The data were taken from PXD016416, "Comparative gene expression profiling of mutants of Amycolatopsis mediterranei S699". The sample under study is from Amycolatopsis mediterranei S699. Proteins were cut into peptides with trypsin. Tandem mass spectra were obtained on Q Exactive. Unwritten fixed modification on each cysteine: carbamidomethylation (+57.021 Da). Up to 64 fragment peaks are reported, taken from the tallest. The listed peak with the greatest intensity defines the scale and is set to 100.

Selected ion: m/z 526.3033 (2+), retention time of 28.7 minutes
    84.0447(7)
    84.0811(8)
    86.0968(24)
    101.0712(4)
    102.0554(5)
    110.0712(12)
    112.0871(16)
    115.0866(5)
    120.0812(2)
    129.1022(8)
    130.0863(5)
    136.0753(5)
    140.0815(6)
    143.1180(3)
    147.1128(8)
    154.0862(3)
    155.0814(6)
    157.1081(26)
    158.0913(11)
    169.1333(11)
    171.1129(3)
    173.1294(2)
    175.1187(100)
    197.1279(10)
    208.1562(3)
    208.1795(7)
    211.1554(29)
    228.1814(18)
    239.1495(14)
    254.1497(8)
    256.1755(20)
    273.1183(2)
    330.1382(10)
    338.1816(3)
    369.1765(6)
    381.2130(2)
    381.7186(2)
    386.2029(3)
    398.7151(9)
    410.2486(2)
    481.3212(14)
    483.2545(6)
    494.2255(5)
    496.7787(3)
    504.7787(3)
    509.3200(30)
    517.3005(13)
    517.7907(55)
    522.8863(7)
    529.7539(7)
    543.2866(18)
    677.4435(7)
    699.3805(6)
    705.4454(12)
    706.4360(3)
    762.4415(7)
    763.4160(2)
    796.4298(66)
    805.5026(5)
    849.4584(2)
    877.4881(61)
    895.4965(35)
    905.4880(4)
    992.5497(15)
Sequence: RVPGVPVGDR (99%)
Modified residues: none | Formula: C45H78N16O13 | Calculated monoisotopic mass: 1050.5934 Da | Error: -1.3 ppm | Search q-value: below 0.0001 | Taxon: Amycolatopsis mediterranei | Order taken from the database: P6-V7, G8-D9
Explained peaks: y1 +R = 175.1187; y5 = 543.2866; y7 +GV = 699.3805; y8 +P = 796.4298; y8++ = 398.7151; y9 +V = 895.4965; b2 +RV = 256.1755; b4 +PG = 410.2486; b5 +V = 509.3200; b7 +PV = 705.4454; b9 +GD = 877.4881; y1-H2O = 157.1081; y1-NH3 = 158.0913; y2-NH3 = 273.1183; y3-NH3 = 330.1382; b2-NH3 = 239.1495; a2 = 228.1814; a5 = 481.3212; a7 = 677.4435; precursor-H2O++ = 517.3005; precursor-NH3++ = 517.7907; int(PG) = 155.0814; int(VP-CO) = 169.1333; int(VP) = 197.1279; int(VPG) = 254.1497; int(PVGD) = 369.1765; imm(R-NH3) = 112.0871